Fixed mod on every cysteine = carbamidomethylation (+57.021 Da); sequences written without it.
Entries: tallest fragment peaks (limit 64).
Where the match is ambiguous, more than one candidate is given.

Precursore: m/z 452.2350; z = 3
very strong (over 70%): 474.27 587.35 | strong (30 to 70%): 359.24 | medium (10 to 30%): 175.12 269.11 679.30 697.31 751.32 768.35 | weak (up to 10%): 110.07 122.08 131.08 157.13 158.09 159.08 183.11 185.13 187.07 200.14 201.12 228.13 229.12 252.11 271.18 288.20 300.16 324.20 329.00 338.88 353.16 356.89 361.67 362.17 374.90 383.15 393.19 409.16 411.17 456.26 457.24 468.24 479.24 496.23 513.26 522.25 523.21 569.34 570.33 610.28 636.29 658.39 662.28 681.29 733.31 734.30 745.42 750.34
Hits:
  MHNLNSALDALR | 0.99
Modified residues: none | Formula: C56H95N19O18S | Theoretical neutral mass: 1353.6823 Da | Protein's organism: Homo sapiens | Residues whose order the peaks leave open: M1-H2
Assigned peaks: 110.07 imm. H | 131.08 SA-CO internal | 157.13 AL-CO internal | 158.09 y1-NH3 | 159.08 SA internal | 175.12 y1 | 185.13 AL internal | 187.07 DA internal | 200.14 NL-CO internal | 201.12 LD-CO internal | 228.13 NL internal | 229.12 LD internal | 252.11 HN internal | 269.11 b2 | 271.18 y2-NH3 | 288.20 y2 | 300.16 ALD internal | 359.24 y3 | 383.15 b3 | 456.26 y4-H2O | 457.24 y4-NH3 | 474.27 y4 | 479.24 HNLN internal | 496.23 b4 | 569.34 y5-H2O | 587.35 y5 | 610.28 b5 | 658.39 y6 | 679.30 b6-H2O | 697.31 b6 | 745.42 y7 | 750.34 b7-H2O | 751.32 b7-NH3 | 768.35 b7

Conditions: The sample was obtained from Homo sapiens. Cleavage enzyme: trypsin. Tandem mass spectra were obtained by HCD.